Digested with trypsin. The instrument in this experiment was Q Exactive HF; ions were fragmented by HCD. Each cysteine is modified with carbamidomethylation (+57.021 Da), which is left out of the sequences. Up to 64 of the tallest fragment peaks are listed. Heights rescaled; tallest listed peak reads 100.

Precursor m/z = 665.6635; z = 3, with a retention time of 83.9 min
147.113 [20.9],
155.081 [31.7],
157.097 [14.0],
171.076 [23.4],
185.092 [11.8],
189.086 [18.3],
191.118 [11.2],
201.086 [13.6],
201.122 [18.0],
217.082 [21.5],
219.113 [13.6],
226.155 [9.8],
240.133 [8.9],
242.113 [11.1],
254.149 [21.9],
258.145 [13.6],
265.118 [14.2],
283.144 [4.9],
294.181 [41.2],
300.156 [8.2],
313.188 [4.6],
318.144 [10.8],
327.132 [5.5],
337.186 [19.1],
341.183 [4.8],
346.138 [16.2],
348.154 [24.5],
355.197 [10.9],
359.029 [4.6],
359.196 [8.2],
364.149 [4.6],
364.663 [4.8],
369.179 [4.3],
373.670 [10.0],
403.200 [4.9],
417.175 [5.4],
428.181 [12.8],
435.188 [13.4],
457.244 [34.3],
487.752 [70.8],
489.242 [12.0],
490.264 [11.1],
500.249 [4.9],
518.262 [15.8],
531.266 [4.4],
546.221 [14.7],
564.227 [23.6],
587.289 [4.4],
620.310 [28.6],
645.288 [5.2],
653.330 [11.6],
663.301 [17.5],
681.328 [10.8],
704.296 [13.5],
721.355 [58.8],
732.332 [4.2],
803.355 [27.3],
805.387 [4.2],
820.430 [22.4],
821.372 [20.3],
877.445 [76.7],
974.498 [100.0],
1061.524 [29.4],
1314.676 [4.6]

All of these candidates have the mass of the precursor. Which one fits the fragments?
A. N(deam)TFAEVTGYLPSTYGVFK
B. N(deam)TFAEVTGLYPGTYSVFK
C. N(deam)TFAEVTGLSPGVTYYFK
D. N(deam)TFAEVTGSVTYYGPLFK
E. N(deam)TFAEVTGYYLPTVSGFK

C, i.e. N(deam)TFAEVTGLSPGVTYYFK. b and y ions matched to peaks: 8 for A, 10 for B, 17 for C, 8 for D and 8 for E.

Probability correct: 99%
Labelled peaks: y1 = 147.113 | int PG = 155.081 | int GV = 157.097 | int SP = 185.092 | a2 = 189.086 | int FA-CO = 191.118 | int AE = 201.086 | int VT = 201.122 | b2 = 217.082 | int FA = 219.113 | int VTG-H2O = 240.133 | int SPG = 242.113 | int PGV = 254.149 | int VTG = 258.145 | int TY = 265.118 | y2 = 294.181 | int AEV = 300.156 | int YY = 327.132 | int SPGV = 341.183 | b3-H2O = 346.138 | int FAE = 348.154 | int GLSP = 355.197 | b3 = 364.149 | b4-H2O = 417.175 | int TYY = 428.181 | b4 = 435.188 | y3 = 457.244 | y8²⁺ = 487.752 | int PGVTY = 518.262 | y9²⁺ = 531.266 | b5-H2O = 546.221 | b5 = 564.227 | y4 = 620.310 | b6-H2O = 645.288 | b6 = 663.301 | int PGVTYY = 681.328 | y5 = 721.355 | b8-H2O = 803.355 | y6 = 820.430 | b8 = 821.372 | y7 = 877.445 | y8 = 974.498 | y9 = 1061.524 | y12-H2O = 1314.676